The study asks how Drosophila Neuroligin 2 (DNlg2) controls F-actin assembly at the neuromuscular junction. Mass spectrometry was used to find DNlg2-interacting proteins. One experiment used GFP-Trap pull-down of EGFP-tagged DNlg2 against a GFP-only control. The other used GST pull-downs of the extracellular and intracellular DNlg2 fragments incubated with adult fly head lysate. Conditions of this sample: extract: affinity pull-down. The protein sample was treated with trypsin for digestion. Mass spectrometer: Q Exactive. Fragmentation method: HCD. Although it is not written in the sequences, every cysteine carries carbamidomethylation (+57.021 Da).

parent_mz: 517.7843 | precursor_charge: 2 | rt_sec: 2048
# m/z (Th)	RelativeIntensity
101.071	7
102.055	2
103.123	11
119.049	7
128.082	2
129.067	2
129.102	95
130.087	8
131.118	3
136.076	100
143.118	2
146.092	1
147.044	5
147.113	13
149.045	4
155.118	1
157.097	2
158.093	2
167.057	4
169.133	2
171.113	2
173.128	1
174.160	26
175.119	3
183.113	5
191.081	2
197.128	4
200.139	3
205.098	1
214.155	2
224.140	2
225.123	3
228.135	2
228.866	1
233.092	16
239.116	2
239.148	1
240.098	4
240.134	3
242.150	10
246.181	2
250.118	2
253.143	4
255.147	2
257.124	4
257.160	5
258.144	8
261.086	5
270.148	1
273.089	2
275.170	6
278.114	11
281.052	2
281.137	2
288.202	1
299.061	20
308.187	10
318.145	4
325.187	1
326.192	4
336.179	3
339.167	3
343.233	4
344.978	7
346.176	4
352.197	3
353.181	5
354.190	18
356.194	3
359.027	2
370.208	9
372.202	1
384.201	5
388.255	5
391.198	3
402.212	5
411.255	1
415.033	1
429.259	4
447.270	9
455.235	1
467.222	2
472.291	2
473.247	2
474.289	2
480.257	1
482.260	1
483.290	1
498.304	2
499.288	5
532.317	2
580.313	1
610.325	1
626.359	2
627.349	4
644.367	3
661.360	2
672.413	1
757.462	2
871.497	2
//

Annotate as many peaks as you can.
147.11 is y1, 275.17 is y2, 388.26 is y3, 644.37 is y5, 757.46 is y6, 871.50 is y7, 278.11 is b2, 391.20 is b3, 129.10 is y1-18, 130.09 is y1-17, 257.16 is y2-18, 258.14 is y2-17, 498.30 is y4-18, 499.29 is y4-17, 627.35 is y5-17, 261.09 is b2-17, 250.12 is a2, 356.19 is internal NLQ, 370.21 is internal LQQ, 483.29 is internal LQQL, 101.07 is Q immonium, 136.08 is Y immonium

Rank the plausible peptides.
* YNLQQLQK | firm, 99%

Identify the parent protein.
Vitellogenin-3 (Yp3, P06607), residues 152 to 159; it is shared, with other genes numbering 1.

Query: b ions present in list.
b2 and b3.

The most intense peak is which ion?
For m/z 136.076, the assignment is Y immonium: the immonium ion of tyrosine.